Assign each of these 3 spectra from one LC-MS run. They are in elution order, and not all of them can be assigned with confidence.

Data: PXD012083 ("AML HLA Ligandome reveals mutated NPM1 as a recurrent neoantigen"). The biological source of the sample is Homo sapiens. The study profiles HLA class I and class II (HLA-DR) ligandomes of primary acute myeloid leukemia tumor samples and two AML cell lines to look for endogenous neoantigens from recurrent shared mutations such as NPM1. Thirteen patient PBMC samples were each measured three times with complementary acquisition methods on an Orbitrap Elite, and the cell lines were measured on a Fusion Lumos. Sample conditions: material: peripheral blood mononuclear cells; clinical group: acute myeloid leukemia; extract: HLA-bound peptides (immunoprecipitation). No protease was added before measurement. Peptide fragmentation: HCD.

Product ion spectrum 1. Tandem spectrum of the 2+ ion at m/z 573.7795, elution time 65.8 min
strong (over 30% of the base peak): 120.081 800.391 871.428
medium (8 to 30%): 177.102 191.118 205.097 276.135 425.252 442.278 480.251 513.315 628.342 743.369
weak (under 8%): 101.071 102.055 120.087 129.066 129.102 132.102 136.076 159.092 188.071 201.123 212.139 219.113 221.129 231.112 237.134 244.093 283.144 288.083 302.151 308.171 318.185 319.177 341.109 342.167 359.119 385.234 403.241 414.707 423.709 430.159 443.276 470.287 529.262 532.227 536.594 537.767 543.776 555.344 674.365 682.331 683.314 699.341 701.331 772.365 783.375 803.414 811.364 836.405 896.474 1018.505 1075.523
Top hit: AGFAGDDAPRAV
Match confidence: very strong, 99%
Next best: none
Mass error: -1.8 ppm | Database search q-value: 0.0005
Peaks accounted for: 442.28: y4, 513.32: y5, 628.34: y6, 743.37: y7, 800.39: y8, 871.43: y9, 1018.51: y10, 1075.52: y11, 129.07: b2, 276.14: b3, 425.25: y4-NH3, 529.26: y11-H2O++, 101.07: a2, 177.10: internal GF-CO, 191.12: internal FA-CO, 205.10: internal GF, 219.11: internal FA, 244.09: internal AGD, 288.08: internal GDD, 359.12: internal AGDD, 120.08: imm F

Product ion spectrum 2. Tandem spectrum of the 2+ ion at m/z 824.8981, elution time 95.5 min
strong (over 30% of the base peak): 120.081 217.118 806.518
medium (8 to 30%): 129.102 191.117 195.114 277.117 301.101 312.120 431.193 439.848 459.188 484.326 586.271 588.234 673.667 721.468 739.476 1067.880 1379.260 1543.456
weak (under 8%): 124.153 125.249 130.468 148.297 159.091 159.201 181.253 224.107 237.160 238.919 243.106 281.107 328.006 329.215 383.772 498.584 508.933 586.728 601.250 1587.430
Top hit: [Gln->pyro-Glu]-QEAFEISKKEMQPT
Match confidence: weak, 40%
Next best: something unlisted (weak, 60%)
Peaks accounted for: 217.12: y2, 312.12: b3, 459.19: b4, 588.23: b5, 431.19: a4, 120.08: imm F

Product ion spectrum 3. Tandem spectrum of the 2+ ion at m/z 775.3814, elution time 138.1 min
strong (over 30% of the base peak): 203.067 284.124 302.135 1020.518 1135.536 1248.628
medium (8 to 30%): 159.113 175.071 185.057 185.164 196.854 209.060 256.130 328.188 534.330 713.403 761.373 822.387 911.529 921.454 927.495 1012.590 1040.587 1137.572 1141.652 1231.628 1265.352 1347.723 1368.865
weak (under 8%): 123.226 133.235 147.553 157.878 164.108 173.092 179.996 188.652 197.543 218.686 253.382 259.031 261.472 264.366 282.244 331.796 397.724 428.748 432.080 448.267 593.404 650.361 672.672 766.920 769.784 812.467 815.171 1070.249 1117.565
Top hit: DSVLDVVRKEAESC
Match confidence: very strong, 99%
Next best: none
Mass error: +1.9 ppm | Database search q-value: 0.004
Peaks accounted for: 209.06: y2, 822.39: y7, 921.45: y8, 1020.52: y9, 1135.54: y10, 1248.63: y11, 203.07: b2, 302.14: b3, 1012.59: b9, 185.06: b2-H2O, 284.12: b3-H2O, 175.07: a2, 328.19: internal VLD